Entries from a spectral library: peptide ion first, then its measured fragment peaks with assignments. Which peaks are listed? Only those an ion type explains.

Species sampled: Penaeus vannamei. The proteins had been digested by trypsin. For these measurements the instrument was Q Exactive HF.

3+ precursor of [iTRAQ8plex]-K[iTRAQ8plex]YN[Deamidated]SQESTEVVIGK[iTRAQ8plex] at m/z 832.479
369.257 23 b1 2+
450.790 18 b2 2+
451.316 40 y1
615.846 12 b5 2+
621.422 68 y3
680.368 26 b6 2+
720.489 45 y4
723.885 16 b7 2+
737.512 16 b1
765.407 15 b8-H2O 2+
774.413 18 b8 2+
819.559 18 y5
829.924 23 b9-H2O 2+
838.930 100 b9 2+
888.465 66 b10 2+
938.004 27 b11 2+
1015.603 24 b3
1480.802 16 y11
Match probability: 99%

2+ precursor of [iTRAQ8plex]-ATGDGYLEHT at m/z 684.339
102.055 4 y1-H2O
110.071 100 imm(H)
136.075 15 imm(Y)
239.114 34 y2-H2O
257.125 35 y2
305.208 13 tag ion
368.156 7 y3-H2O
376.242 25 b1
386.166 5 y3
477.291 7 b2
649.338 19 b4
706.357 9 b5
841.430 14 a6
869.426 27 b6
982.510 14 b7
1111.549 16 b8
Match probability: 99%